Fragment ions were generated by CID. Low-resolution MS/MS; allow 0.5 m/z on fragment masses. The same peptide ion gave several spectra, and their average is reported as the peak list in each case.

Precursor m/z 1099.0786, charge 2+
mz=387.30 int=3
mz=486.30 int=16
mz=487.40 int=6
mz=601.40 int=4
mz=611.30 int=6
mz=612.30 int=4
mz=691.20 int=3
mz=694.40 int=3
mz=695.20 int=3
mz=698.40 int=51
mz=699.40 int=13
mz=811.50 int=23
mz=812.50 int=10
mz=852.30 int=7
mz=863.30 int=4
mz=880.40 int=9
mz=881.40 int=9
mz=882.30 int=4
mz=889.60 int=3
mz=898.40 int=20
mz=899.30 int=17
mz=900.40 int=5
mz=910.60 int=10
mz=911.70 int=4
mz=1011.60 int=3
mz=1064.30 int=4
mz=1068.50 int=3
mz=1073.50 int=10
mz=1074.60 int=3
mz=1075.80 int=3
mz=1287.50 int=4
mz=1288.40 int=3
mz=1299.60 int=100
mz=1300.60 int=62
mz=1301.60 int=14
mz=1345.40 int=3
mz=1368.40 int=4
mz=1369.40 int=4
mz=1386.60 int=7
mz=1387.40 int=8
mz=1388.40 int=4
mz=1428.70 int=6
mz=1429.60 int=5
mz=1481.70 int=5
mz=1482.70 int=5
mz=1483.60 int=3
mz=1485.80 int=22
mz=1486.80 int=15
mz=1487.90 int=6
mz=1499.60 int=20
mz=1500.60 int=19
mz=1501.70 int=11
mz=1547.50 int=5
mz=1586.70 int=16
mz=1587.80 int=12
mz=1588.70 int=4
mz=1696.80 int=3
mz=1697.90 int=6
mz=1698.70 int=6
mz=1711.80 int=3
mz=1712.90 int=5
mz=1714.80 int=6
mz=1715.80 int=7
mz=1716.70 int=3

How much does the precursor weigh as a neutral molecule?
2196.143 Da, i.e. (m/z − 1.00728) × 2.

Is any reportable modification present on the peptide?
None.

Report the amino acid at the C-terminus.
Arginine (R).

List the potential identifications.
  PGQSIQTGEPEYVIPDVLVR: almost certain, 99%

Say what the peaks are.
387.30 (y_3), 486.30 (y_4), 601.40 (y_5), 698.40 (y_6), 811.50 (y_7), 910.60 (y_8), 1073.50 (y_9), 1299.60 (y_11), 1428.70 (y_12), 1485.80 (y_13), 1586.70 (y_14), 1714.80 (y_15), 611.30 (b_6), 898.40 (b_9), 1287.50 (b_12), 1386.60 (b_13), 1499.60 (b_14), 1711.80 (b_16), 1696.80 (y_15-H2O), 1697.90 (y_15-NH3), 694.40 (b_7-H2O), 695.20 (b_7-NH3), 880.40 (b_9-H2O), 881.40 (b_9-NH3), 1481.70 (b_14-H2O), 487.40 (y_4 M+1), 699.40 (y_6 M+1), 812.50 (y_7 M+1), 882.30 (b_9-NH3 M+1), 911.70 (y_8 M+1), 1074.60 (y_9 M+1), 1288.40 (b_12 M+1), 1300.60 (y_11 M+1), 1429.60 (y_12 M+1), 1486.80 (y_13 M+1), 1500.60 (b_14 M+1), 1587.80 (y_14 M+1), 1715.80 (y_15 M+1)